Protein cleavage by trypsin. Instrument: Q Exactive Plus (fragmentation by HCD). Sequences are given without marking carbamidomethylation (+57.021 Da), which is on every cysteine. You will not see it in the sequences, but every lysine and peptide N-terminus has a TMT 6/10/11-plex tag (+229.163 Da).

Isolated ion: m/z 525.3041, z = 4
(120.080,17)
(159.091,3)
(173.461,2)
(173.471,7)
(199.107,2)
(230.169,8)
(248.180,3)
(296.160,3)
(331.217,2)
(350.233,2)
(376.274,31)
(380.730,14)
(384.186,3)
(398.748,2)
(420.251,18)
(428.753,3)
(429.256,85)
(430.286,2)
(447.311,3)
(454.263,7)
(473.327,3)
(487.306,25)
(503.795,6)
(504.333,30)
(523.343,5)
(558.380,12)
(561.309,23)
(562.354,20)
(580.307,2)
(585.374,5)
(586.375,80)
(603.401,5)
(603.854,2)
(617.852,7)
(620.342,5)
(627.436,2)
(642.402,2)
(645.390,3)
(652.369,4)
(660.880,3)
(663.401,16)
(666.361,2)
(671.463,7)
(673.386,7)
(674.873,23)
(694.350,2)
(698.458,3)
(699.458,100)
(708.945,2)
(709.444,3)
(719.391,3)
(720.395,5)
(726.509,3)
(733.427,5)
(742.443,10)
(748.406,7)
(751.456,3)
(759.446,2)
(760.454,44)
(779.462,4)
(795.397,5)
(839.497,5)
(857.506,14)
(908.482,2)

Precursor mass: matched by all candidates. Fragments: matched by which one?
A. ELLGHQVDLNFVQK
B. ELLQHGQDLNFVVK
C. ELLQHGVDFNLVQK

Pick A, ELLGHQVDLNFVQK.

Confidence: near certain, 99%
Fragment assignments:
586.375 → y3-NH3
376.274 → y1
504.333 → y2
487.306 → y2-NH3
561.309 → b8^2
674.873 → b10^2
120.080 → imm(F)
230.169 → intact tag
454.263 → b6^2
617.852 → b9^2
748.406 → b11^2
503.795 → b7^2
585.374 → b3
720.395 → y10-NH3^2
603.401 → y3
779.462 → b5
666.361 → b10-NH3^2
642.402 → b4
331.217 → a1